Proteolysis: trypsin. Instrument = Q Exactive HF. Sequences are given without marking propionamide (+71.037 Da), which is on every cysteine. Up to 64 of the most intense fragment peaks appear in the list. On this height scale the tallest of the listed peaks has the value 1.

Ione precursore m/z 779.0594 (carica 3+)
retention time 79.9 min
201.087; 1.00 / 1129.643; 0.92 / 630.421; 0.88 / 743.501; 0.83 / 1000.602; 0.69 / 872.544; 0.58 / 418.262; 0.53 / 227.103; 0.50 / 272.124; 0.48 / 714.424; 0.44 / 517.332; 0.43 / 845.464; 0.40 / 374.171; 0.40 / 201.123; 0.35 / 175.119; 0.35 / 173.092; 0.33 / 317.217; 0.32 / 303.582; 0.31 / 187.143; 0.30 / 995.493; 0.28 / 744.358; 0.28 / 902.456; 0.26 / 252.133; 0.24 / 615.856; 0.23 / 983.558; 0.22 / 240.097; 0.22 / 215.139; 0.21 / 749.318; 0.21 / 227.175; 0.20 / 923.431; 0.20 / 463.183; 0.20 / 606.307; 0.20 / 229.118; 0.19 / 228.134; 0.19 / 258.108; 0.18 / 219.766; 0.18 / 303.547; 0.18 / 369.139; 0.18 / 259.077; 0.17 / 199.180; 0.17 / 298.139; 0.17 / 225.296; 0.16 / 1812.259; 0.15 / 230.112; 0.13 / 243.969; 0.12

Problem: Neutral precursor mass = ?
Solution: Multiplying (m/z − 1.00728) by 3 gives a neutral mass of 2334.156 Da.

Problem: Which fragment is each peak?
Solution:
317.22	y3
418.26	y4
517.33	y5
630.42	y6
743.50	y7
872.54	y8
1000.60	y9
1129.64	y10
201.09	b2
272.12	b3
744.36	b7
201.12	y4-NH3++
173.09	a2
199.18	internal IL-CO
227.10	internal PE
227.18	internal IL
229.12	internal VE
230.11	internal EQ-CO
240.10	internal EQ-H2O
258.11	internal EQ
298.14	internal EAP
374.17	internal PEF
463.18	internal VEM[Oxidation]S
749.32	internal PEFVEM[Oxidation]

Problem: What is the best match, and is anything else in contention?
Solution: AEAPEFVEM[Oxidation]SVEQEILVTGIK - 99%

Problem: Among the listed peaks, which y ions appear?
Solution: y3, y4, y5, y6, y7, y8, y9 and y10.